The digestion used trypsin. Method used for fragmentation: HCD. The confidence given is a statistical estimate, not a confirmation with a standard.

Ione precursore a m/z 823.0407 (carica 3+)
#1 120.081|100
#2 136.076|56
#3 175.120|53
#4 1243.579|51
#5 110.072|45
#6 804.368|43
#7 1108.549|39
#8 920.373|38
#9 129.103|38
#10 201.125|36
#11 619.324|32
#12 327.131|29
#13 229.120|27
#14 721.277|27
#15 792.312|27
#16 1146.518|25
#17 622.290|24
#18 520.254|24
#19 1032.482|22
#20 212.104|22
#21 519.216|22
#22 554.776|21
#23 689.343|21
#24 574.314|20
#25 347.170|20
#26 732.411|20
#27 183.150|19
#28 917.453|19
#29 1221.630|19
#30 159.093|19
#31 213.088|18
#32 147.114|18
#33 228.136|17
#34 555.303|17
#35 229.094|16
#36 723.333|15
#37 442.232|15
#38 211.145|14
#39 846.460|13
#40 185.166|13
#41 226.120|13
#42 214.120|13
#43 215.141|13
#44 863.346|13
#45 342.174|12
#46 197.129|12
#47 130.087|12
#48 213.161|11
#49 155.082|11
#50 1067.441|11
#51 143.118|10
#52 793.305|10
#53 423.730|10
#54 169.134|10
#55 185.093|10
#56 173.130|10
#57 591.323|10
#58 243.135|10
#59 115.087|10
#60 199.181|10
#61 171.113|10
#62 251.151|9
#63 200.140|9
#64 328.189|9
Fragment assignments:
120.081  Imm-F
136.076  Imm-Y
175.120  y1
201.125  a2
229.120  b2
328.189  b3
347.170  y3
442.232  b4
519.216  y5
721.277  y7
792.312  y8
863.346  y9
920.373  y10
1067.441  y11
First choice: DLVNILYGENGPDFGAASDGDGDR
ID confidence: 0.99
Molecular formula: C104H155N29O41
Calculated mass: 2466.0935 Da
Mass error: +2.7 ppm
Residues whose order the peaks leave open: D1-L2, I5-D13, S18-D19, G20-D21, G22-D23